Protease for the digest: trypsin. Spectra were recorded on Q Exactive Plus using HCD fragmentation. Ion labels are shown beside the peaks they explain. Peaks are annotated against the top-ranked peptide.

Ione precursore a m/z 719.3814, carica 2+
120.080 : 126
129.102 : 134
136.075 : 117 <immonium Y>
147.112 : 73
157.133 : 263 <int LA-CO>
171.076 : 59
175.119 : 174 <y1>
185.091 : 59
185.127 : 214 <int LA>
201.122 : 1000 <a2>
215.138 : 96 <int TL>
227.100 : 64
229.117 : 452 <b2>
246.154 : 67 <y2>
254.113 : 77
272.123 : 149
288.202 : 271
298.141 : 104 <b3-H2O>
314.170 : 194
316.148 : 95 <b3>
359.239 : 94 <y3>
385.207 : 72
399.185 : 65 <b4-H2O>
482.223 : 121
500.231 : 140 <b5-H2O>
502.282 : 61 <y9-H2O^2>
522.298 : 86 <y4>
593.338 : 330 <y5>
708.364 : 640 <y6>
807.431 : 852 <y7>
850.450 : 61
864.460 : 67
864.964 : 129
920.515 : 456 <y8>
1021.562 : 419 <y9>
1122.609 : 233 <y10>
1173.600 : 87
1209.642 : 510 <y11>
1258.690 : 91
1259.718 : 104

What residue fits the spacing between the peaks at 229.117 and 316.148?
With a residue mass of 87.032, serine (S) matches the gap of 87.031.

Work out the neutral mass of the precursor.
By the relation M = (m/z − 1.00728) × 2, M is 1436.748 Da.

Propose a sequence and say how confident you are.
DISTTLVDAYLAR (almost certain, 99%)

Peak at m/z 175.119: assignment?
The peak at m/z 175.119 belongs to y1, i.e. the last residue (R), charge 1+.

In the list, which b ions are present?
b2 and b3.

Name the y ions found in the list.
y1, y2, y3, y4, y5, y6, y7, y8, y9, y10 and y11.

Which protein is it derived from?
DNA topoisomerase (AXG93_4448s1080, A0A176VDQ8), residues 300 to 312.